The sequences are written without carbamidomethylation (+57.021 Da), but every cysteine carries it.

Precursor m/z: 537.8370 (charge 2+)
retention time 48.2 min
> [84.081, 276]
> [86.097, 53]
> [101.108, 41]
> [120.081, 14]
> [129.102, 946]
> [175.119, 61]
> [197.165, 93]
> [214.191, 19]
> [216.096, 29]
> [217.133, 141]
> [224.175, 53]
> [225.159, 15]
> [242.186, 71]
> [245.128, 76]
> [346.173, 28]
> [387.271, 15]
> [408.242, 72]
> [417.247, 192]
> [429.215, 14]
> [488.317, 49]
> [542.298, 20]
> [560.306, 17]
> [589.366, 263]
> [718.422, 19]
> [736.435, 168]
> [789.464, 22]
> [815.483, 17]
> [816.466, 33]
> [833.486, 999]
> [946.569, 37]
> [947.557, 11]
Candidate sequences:
1) KIPFTTLVR (99%)
Mods: none
Elemental formula: C51H87N13O12
Calculated monoisotopic mass: 1073.6597 Da
Observed mass: 1073.659 Da
Assigned peaks: y(1) = 175.119, y(3) = 387.271, y(4) = 488.317, y(5) = 589.366, y(6) = 736.435, y(7) = 833.486, y(7)(2+) = 417.247, y(8) = 946.569, b(2) = 242.186, y(6)-H2O = 718.422, y(7)-H2O = 815.483, y(7)-NH3 = 816.466, y(7)-H2O(2+) = 408.242, b(2)-H2O = 224.175, b(2)-NH3 = 225.159, a(1) = 101.108, a(2) = 214.191, internal PF-CO = 217.133, internal PF = 245.128, internal PFT = 346.173, internal PFTTL = 560.306, immonium K-NH3 = 84.081, immonium L/I = 86.097, immonium F = 120.081

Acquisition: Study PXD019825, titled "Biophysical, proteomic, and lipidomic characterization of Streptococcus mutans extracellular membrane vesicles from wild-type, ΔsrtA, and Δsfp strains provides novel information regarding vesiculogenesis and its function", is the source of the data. Taxonomy: Streptococcus mutans serotype C. Sample details: material: cytoplasmic membrane; medium: Terleckyj defined medium; genotype: sfp deletion. Cleavage enzyme: trypsin. Source instrument: Q Exactive HF.